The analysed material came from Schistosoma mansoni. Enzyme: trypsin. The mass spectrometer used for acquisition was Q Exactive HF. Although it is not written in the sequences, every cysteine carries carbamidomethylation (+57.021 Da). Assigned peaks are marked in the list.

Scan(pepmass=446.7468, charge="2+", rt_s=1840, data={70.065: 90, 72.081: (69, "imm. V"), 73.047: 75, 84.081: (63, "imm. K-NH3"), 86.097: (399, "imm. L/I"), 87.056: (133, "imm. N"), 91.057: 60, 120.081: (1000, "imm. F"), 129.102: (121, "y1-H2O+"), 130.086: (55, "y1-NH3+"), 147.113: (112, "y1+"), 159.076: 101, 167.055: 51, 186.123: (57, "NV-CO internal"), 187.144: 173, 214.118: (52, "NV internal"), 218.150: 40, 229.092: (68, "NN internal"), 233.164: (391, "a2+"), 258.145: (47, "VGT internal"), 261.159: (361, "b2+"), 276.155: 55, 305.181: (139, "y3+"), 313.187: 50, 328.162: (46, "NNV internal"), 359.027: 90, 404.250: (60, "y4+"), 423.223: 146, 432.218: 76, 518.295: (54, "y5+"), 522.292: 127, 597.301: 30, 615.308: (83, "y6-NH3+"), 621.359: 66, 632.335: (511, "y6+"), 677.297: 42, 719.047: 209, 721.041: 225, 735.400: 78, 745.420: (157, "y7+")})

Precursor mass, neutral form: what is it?
Evaluating 2 × (m/z − 1.00728) gives 891.479 Da.

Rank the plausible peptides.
{"FLNNVGTK": "99%"}
Another precursor seems to contribute: SANVVFEK [z=2] - 159.076 b2+, 276.155 y2+, 423.223 y3+, 522.292 y4+, 621.359 y5+, 735.400 y6+